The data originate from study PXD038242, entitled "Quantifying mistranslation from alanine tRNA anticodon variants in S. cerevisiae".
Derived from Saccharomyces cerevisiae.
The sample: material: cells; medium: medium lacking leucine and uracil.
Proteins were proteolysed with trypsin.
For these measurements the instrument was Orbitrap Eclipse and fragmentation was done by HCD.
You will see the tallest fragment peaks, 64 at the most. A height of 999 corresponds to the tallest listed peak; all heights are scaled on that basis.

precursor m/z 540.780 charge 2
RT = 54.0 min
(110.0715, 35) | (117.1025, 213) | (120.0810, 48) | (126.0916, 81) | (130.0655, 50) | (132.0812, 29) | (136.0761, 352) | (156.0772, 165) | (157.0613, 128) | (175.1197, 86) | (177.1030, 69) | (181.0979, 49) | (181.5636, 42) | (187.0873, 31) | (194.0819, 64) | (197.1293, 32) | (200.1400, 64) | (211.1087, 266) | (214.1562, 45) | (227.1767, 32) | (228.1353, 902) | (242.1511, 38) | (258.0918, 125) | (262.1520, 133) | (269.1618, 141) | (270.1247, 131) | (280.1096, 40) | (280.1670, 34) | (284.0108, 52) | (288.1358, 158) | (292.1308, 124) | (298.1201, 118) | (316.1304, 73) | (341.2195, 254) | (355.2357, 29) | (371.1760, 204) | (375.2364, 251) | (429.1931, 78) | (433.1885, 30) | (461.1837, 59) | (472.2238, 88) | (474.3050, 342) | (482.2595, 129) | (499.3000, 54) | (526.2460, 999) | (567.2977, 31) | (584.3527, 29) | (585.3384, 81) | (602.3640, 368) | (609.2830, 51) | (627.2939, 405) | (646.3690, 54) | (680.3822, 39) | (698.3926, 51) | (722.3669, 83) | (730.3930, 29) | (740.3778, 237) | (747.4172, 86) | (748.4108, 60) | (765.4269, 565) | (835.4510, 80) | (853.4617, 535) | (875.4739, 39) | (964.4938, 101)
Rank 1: EWYQVLSR
Probability: 99%
PTMs: none | Calculated mass: 1079.5400 Da | Intensity explained: 31% | Backbone bonds with an ion: 6 of 7 | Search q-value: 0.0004 | Protein: E3 ubiquitin-protein ligase TOM1 (TOM1, Q03280) | Position in protein: 2959-2966 | Neutral mass: 1079.545 Da | Order not fixed by the main ion series: E1-W2
Ion assignments: y1 at 175.1197; y2 at 262.1520; y3 at 375.2364; y4 at 474.3050; y5 at 602.3640; y6 at 765.4269; b2 at 316.1304; y5-H2O at 584.3527; y5-NH3 at 585.3384; y6-H2O at 747.4172; b2-H2O at 298.1201; b3-H2O at 461.1837; a2 at 288.1358; int. QVL at 341.2195; Y immonium at 136.0761